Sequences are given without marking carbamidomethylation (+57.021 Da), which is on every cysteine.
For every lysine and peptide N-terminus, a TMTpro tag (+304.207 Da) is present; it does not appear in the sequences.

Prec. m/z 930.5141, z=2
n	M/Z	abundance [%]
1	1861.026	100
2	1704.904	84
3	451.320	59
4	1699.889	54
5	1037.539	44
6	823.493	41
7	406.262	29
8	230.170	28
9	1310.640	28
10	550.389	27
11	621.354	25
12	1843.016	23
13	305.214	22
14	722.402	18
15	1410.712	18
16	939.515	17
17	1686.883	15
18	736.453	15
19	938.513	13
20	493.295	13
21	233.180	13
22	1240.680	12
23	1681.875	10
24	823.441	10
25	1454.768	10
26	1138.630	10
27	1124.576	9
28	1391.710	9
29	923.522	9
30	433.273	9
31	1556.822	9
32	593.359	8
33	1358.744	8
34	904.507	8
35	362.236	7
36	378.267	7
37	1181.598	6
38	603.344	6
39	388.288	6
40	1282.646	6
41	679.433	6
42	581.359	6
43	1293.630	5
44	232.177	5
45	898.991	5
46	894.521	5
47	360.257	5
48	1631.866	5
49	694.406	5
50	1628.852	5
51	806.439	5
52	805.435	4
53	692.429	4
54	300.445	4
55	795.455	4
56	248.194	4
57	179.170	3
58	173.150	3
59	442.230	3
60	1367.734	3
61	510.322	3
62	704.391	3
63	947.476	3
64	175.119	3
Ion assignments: 451.320 y1; 550.389 y2; 679.433 y3; 736.453 y4; 823.493 y5; 938.513 y6; 1138.630 y8; 1367.734 y10; 1454.768 y11; 406.262 b1; 493.295 b2; 621.354 b3; 722.402 b4; 823.441 b5; 1037.539 b7; 1124.576 b8; 1181.598 b9; 1310.640 b10; 603.344 b3-H2O; 704.391 b4-H2O; 805.435 b5-H2O; 904.507 b6-H2O; 1391.710 b11-H2O; 378.267 a1; 593.359 a3; 694.406 a4; 795.455 a5; 1282.646 a10; 305.214 whole tag
Candidate: TSQTTVDSGEVK (confidence 99%)
Modified residues: only the fixed ones
Intensity explained: 47%
Cleavages seen: 11 of 11
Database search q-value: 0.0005
Source protein: Ubiquinone biosynthesis O-methyltransferase, mitochondrial (COQ3, Q9NZJ6)
Location: 87-98
Organism: Homo sapiens
Cleavage: one end was not made by the enzyme

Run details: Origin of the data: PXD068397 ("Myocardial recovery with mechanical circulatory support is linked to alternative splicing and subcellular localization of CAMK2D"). The specimen is from Homo sapiens. Peptides were generated by digestion with trypsin. MS used: Q Exactive HF-X. Processing: isotope clusters collapsed and converted to charge 1; other peaks left as measured.